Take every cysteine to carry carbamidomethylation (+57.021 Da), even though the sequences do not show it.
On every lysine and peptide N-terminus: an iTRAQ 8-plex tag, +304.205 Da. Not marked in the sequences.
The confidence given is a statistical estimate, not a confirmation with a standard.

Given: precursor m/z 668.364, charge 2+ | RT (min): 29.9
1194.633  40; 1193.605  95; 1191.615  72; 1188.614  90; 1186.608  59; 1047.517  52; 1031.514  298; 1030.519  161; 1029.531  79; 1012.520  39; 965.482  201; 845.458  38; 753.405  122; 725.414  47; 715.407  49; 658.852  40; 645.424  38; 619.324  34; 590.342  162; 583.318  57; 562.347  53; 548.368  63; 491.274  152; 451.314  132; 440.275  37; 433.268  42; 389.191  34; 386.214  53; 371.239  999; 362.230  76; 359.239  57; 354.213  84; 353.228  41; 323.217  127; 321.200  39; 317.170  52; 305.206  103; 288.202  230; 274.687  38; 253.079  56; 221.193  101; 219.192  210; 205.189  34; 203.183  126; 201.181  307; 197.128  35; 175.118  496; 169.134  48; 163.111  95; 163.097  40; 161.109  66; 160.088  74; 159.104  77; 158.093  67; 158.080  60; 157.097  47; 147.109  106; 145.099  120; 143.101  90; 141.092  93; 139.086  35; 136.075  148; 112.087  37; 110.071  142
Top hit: GEVYPDPVR [very high]
Modified residues: only the fixed ones
Elemental formula: C53[13C]7H94N15[15N]O18
Calculated monoisotopic mass: 1334.7137 Da
Share of listed intensity explained: 40%
Backbone bonds with an ion: 6 of 8
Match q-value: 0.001
Protein match: Alanine--tRNA ligase (C7M84_024675, A0A3R7PZK5)
Location: 717-725
Protein's organism: Penaeus vannamei
Measured neutral mass: 1334.713 Da
Ion assignments:
* 175.118 = y1
* 371.239 = y3
* 583.318 = y5
* 362.230 = b1
* 491.274 = b2
* 590.342 = b3
* 753.405 = b4
* 965.482 = b6
* 158.093 = y1-NH3
* 353.228 = y3-H2O
* 354.213 = y3-NH3
* 562.347 = a3
* 725.414 = a4
* 112.087 = imm R-NH3
* 136.075 = imm Y

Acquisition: Sample species: Penaeus vannamei. Recorded for this sample: material: hepatopancreas; treatment: white spot syndrome virus infection; time: 12 h post infection. Proteolysis was carried out with trypsin. Measured on Q Exactive HF.